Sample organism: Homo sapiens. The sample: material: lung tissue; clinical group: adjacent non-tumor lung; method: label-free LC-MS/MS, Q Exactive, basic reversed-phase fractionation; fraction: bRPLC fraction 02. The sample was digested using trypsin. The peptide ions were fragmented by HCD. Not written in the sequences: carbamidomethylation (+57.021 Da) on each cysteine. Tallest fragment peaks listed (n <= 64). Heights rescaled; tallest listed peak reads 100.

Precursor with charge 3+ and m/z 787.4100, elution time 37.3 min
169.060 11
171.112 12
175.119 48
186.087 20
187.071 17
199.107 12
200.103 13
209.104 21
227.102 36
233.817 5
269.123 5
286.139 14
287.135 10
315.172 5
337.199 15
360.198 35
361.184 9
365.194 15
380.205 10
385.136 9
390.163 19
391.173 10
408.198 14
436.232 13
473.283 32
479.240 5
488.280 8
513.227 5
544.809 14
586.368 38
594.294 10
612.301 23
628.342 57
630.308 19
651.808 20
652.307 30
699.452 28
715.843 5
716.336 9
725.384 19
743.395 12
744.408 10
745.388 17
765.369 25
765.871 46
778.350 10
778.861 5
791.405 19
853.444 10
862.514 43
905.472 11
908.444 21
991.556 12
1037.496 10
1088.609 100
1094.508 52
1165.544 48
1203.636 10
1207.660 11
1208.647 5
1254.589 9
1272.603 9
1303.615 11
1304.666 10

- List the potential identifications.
  - ESGEKVIQGQTDPEYLLLGQR | 98%

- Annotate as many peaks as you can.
  169.060: int. GE-H2O, 171.112: int. LG, 175.119: y1, 186.087: int. QG, 187.071: int. GE, 199.107: int. PE-CO, 227.102: int. PE, 269.123: int. GQT-H2O, 287.135: int. GQT, 360.198: y3, 385.136: b4-H2O, 390.163: int. PEY, 436.232: b8²⁺, 473.283: y4, 513.227: b5-H2O, 544.809: y9²⁺, 586.368: y5, 612.301: b6-H2O, 630.308: b6, 699.452: y6, 725.384: b7-H2O, 743.395: b7, 745.388: y13²⁺, 853.444: b8-H2O, 862.514: y7, 991.556: y8, 1088.609: y9, 1203.636: y10, 1254.589: b12-H2O, 1272.603: b12

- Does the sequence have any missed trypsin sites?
  1, located after K5.

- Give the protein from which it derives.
  Spectrin beta chain, erythrocytic (SPTB, P11277), residues 1122 to 1142.